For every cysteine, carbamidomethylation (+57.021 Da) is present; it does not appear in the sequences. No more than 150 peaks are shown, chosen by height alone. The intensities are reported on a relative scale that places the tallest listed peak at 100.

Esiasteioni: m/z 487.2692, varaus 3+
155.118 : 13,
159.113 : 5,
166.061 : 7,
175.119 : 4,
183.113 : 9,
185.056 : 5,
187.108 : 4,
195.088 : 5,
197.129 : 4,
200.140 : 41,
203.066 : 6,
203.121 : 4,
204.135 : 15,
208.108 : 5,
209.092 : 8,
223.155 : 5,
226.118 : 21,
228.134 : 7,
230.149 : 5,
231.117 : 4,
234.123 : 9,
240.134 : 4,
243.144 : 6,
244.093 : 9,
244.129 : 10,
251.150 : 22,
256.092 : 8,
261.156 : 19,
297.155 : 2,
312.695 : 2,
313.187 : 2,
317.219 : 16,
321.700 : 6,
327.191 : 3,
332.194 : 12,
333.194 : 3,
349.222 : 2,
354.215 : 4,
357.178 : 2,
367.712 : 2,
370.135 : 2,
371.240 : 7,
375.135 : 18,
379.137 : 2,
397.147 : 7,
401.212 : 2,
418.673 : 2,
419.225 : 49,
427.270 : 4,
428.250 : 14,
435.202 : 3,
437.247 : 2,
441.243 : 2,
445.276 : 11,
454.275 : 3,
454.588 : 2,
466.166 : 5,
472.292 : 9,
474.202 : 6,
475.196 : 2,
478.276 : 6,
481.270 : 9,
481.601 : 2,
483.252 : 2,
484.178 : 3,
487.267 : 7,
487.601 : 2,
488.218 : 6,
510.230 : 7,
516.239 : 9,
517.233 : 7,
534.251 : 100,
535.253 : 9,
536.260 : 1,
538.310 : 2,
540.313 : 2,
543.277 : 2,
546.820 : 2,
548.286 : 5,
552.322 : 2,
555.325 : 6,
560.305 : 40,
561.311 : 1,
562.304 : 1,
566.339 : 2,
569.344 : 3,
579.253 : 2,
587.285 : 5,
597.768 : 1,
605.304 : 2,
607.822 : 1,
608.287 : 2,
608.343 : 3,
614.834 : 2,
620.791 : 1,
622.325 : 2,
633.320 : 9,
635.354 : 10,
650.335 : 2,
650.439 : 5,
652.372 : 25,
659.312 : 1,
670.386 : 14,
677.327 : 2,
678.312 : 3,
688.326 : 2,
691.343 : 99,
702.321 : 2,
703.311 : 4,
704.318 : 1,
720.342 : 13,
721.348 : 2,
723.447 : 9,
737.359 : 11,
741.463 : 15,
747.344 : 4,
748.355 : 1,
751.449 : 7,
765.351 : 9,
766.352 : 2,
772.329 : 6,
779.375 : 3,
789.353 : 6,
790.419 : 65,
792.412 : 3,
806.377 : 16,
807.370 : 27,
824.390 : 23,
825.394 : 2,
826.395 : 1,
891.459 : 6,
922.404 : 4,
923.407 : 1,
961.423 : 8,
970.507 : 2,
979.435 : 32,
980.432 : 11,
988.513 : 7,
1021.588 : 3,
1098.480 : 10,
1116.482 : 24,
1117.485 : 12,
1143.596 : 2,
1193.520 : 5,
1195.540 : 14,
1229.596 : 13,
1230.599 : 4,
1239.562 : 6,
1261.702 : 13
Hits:
1) TKKNPTVMDQIGK: 99%
PTMs: none
Chemical formula: C62H110N18O20S
Monoisotopic mass: 1458.7864 Da
Source protein: Myelin basic protein (LOC113060025, A0A6P6LM74)
Order not shown by the fragments: T1-K2, K3-N4, G12-K13
Peak labels: 159.113 -> y3 2+, 187.108 -> y2-NH3, 204.135 -> y2, 228.134 -> b4-NH3 2+, 230.149 -> b2, 317.219 -> y3, 357.178 -> DQI internal, 371.240 -> KKN internal, 375.135 -> MDQ internal, 427.270 -> y4-H2O, 428.250 -> y4-NH3, 441.243 -> KNPT internal, 445.276 -> y4, 454.275 -> b4-H2O, 472.292 -> b4, 474.202 -> VMDQ internal, 481.270 -> precursor-H2O 3+, 481.601 -> precursor-H2O 3+ isotope, 487.267 -> precursor 3+, 487.601 -> precursor 3+ isotope, 488.218 -> MDQI internal, 543.277 -> y5-NH3, 560.305 -> y5, 561.311 -> y5 isotope, 569.344 -> b5, 652.372 -> b6-H2O, 670.386 -> b6, 691.343 -> y6, 751.449 -> b7-H2O, 790.419 -> y7, 891.459 -> y8, 970.507 -> y9-H2O, 988.513 -> y9, 1143.596 -> b10

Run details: The sample was obtained from Carassius carassius. The sample: material: brain; extract: phosphopeptides (TiO2 enrichment). The enzyme used for digestion was trypsin. Source instrument: Q Exactive.